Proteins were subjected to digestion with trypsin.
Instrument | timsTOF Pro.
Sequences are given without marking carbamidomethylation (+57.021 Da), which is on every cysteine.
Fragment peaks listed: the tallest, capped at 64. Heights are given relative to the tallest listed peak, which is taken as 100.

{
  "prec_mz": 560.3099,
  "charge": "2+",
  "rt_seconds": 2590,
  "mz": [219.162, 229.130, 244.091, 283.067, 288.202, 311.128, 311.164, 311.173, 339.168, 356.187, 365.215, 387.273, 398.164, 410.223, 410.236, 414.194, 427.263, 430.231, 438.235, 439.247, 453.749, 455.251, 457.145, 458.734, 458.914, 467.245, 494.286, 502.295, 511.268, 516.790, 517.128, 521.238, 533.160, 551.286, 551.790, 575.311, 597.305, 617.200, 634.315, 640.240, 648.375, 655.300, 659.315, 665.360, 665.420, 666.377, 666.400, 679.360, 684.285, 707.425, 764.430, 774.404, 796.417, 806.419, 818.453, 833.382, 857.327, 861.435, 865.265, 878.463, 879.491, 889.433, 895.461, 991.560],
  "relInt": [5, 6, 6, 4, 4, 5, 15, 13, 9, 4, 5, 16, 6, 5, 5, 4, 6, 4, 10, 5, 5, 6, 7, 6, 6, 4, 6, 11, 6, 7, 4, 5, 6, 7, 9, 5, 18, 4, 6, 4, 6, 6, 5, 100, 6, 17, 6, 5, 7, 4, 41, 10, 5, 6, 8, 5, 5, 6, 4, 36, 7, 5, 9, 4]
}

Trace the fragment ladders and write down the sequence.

Precursor record: m/z 560.3099 | charge 2+ | neutral mass 1118.605 Da.

y ions, from the C-terminus, starting at water plus a proton (19.018):
y2 288.202: +269.184 = a gap that may be L/I + R (this step gives no order)
y3 387.273: +99.071 = V
y4 502.295: +115.022 = D
y5 665.360: +163.065 = Y
y6 764.430: +99.070 = V
y7 878.463: +114.033 = N
y8 991.560: +113.097 = L/I
The last y ion falls 128.05 short of MH+, which corresponds to a gap that may be Q, or A + G (this step gives no order)

Sequence with mass gaps: (128.05 Da)LNVYDV(269.184 Da). Read L as L or I.

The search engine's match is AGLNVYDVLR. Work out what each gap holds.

128.05 = AG (calculated 128.059)
269.184 = LR (calculated 269.185)
The whole peptide comes to 1118.608 Da, against 1118.605 measured.

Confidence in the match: almost certain, 99%
Identified fragments:
288.202 → y2
387.273 → y3
502.295 → y4
665.360 → y5
764.430 → y6
878.463 → y7
991.560 → y8
356.187 → b4
861.435 → y7-NH3
339.168 → b4-NH3
438.235 → b5-NH3
551.790 → parent-NH3^2